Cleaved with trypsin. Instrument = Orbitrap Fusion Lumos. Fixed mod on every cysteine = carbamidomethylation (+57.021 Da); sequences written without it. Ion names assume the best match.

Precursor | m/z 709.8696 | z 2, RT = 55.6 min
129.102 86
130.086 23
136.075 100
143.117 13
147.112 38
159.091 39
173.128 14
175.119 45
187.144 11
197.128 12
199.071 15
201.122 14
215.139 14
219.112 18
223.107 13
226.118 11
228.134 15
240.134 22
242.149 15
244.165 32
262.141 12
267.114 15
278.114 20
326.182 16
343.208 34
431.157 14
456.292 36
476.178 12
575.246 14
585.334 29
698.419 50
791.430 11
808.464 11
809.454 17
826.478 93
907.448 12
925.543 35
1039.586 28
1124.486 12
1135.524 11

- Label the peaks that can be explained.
  175.12 is y1, 343.21 is y3, 456.29 is y4, 585.33 is y5, 698.42 is y6, 826.48 is y7, 925.54 is y8, 1039.59 is y9, 326.18 is y3-NH3, 808.46 is y7-H2O, 809.45 is y7-NH3, 199.07 is b2-H2O, 476.18 is b4-H2O, 575.25 is b5-H2O, 228.13 is internal VQ, 242.15 is internal QL, 278.11 is internal YN, 136.08 is imm(Y)

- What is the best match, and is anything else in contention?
  ESYNVQLELPAR 0.99